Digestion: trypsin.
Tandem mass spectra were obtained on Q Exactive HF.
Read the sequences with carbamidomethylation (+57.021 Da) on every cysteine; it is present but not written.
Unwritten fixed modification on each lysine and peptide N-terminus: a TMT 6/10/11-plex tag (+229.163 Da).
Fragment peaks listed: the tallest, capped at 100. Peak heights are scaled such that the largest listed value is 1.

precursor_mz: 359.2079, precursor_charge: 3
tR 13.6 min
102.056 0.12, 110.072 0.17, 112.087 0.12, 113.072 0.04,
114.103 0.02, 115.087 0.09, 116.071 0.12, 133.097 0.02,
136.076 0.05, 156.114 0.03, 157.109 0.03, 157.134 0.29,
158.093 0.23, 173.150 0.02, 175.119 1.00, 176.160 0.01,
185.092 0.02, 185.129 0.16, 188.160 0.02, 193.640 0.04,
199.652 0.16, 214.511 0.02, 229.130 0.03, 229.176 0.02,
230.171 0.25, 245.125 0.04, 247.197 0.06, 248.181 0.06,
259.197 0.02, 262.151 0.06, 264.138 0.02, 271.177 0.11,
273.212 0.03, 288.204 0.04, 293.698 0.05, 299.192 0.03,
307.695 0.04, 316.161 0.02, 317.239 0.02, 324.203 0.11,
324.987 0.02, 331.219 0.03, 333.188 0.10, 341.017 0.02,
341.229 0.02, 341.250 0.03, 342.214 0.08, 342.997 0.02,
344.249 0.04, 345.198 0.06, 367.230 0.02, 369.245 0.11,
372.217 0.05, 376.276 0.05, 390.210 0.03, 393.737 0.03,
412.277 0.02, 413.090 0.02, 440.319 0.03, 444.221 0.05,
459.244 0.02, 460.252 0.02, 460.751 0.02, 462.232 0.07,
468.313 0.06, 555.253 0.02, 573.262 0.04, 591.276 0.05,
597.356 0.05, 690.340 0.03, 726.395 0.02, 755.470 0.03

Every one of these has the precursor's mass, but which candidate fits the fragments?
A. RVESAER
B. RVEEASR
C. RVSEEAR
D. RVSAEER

(B)

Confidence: high
Peak annotations: 175.119 = y1 | 230.171 = tag ion | 158.093 = y1-17 | 112.087 = immonium R-17 | 102.056 = immonium E | 333.188 = y3 | 462.232 = y4 | 468.313 = b2-17 | 262.151 = y2 | 597.356 = b3-17 | 372.217 = b4^2 | 591.276 = y5 | 444.221 = y4-18 | 245.125 = y2-17 | 307.695 = b3^2 | 573.262 = y5-18 | 193.640 = b1^2 | 690.340 = y6 | 157.109 = y1-18 | 726.395 = b4-17 | 316.161 = y3-17